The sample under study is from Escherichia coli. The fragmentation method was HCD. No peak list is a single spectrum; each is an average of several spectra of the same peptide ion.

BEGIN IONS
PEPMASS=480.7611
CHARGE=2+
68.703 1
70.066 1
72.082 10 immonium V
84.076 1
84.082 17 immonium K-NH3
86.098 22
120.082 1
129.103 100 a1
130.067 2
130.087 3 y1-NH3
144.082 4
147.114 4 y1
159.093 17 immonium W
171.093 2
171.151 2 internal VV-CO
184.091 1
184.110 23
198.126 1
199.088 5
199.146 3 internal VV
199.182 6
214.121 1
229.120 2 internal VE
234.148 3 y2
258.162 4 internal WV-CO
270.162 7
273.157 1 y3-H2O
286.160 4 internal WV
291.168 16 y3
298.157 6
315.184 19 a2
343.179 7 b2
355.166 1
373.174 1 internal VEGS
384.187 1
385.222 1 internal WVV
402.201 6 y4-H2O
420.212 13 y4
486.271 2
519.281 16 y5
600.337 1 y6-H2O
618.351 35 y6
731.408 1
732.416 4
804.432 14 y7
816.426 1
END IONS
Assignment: (cam)-VWVVEGSK (99%)
Theoretical neutral mass: 959.5076 Da | Share of listed intensity explained: 76% | Taxon: Escherichia coli | Residues the ladder does not order: none